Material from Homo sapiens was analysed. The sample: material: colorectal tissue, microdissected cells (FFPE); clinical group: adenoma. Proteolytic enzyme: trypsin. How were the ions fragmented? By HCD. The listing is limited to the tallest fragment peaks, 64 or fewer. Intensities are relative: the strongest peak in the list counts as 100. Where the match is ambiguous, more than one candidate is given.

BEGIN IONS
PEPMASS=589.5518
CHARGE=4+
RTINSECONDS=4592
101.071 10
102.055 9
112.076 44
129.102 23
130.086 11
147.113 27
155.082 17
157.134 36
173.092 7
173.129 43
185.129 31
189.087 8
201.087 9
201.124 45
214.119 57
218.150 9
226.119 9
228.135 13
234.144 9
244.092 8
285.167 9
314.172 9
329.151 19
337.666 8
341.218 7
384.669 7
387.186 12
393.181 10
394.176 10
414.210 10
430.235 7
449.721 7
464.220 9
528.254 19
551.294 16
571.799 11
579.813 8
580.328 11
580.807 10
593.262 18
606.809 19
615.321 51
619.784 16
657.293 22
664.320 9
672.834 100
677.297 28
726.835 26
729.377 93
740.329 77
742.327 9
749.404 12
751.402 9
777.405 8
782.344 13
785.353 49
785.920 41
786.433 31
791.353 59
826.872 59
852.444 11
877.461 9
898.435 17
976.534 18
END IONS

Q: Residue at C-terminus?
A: Arginine [R].

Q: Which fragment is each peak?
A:
ion	m/z
y9++	551.294
y10++ +Q	615.321
y11++ +D	672.834
y12++ +L	729.377
y13++ +L	785.920
b2+ +RQ	285.167
b3+ +E	414.210
b4+ +N	528.254
b5+ +E	657.293
b5++	329.151
b6+ +Q	785.353
b6++	393.181
b7+ +L	898.435
b7++	449.721
y10-NH3++	606.809
y11-NH3++	664.320
y13-NH3++	777.405
b6-NH3++	384.669
imm(Q)	101.071
imm(E)	102.055

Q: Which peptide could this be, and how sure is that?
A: RQENEQLLDQNQEIRASQR (99%)

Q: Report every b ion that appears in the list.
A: b2, b3, b4, b5, b6 and b7.

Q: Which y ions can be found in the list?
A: y9, y10, y11, y12 and y13.